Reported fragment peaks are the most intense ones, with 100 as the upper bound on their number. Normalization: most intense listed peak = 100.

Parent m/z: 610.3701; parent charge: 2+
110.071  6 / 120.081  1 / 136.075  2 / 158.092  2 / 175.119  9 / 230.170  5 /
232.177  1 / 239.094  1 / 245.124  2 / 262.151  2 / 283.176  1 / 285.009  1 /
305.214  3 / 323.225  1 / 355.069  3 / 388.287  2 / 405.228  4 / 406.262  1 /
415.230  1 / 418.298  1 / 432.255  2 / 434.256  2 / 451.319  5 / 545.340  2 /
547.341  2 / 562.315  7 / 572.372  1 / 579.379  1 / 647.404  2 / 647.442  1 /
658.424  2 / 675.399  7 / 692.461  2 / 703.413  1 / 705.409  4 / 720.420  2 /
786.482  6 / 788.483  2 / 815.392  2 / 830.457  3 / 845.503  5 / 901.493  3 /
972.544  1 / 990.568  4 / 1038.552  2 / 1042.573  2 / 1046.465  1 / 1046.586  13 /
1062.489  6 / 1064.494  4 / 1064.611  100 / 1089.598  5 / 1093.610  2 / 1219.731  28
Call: (tmtpro)-EQIIGLSR
How sure: very high, 99%
Calculated monoisotopic mass: 1218.7257 Da; Error: -0.0 ppm; Explained intensity: 30%; Cleavages seen: 7 of 7; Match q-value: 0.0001; Protein match: Dystroglycan 1 (Dag1, Q62165); Location: 670-677; Neutral mass: 1218.726 Da; Stretches of unproven order: none
Assignments: prec = 1219.73; y1 = 175.12; b3 = 675.40; b2 = 562.32; y7 = 786.48; b5 = 845.50; tag ion = 305.21; b1 = 434.26; y2-NH3 = 245.12; y5 = 545.34; b4 = 788.48; y4 = 432.26; a3 = 647.40; y1-NH3 = 158.09; y6 = 658.42; y2 = 262.15; a1 = 406.26; y4-NH3 = 415.23

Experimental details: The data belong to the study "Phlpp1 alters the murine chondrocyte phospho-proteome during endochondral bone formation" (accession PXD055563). The material is from Mus musculus. The sample: material: chondrocytes; extract: total protein (unenriched); fraction: 04. Proteolytic enzyme: trypsin. Which instrument? Orbitrap Fusion Lumos.